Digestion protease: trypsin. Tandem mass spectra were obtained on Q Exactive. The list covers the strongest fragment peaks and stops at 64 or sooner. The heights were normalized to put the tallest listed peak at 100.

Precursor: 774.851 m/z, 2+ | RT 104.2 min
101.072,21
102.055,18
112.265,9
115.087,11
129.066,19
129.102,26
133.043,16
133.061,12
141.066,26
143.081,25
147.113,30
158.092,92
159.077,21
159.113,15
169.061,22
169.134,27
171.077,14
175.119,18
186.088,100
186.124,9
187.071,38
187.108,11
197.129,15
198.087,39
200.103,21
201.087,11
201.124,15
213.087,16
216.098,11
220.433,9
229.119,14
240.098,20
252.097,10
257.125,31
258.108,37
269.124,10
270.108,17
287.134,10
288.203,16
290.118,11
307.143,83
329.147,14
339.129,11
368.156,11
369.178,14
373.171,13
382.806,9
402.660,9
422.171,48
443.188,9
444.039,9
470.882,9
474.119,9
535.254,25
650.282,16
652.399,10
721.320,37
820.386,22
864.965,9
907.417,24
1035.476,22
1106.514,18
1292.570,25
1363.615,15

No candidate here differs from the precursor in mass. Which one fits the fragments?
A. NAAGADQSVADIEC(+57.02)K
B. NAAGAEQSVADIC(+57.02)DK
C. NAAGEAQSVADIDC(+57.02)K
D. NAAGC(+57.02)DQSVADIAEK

Option C. Ion matches (b and y): 6 for A, 12 for B, 15 for C and 5 for D.

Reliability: secure
Annotation:
- imm Q, 101.072
- imm E, 102.055
- int(AA-CO), 115.087
- int(AG), 129.066
- y_1-H2O, 129.102
- imm C(cam), 133.043
- int(AA), 143.081
- y_1, 147.113
- a_2, 158.092
- int(GE-CO), 159.077
- int(SV-CO), 159.113
- b_2-NH3, 169.061
- b_2, 186.088
- int(GE), 187.071
- int(SV), 187.108
- int(QS-H2O), 198.087
- int(AQ), 200.103
- int(EA), 201.087
- int(DI-CO), 201.124
- int(QS), 216.098
- int(DI), 229.119
- b_3-NH3, 240.098
- b_3, 257.125
- int(AGE), 258.108
- int(AQS-H2O), 269.124
- int(AQS), 287.134
- y_2-NH3, 290.118
- y_2, 307.143
- int(EAQ), 329.147
- int(SVAD), 373.171
- y_3, 422.171
- b_5, 443.188
- y_4, 535.254
- y_5, 650.282
- y_6, 721.320
- y_7, 820.386
- y_8, 907.417
- y_9, 1035.476
- y_10, 1106.514
- y_12, 1292.570
- y_13, 1363.615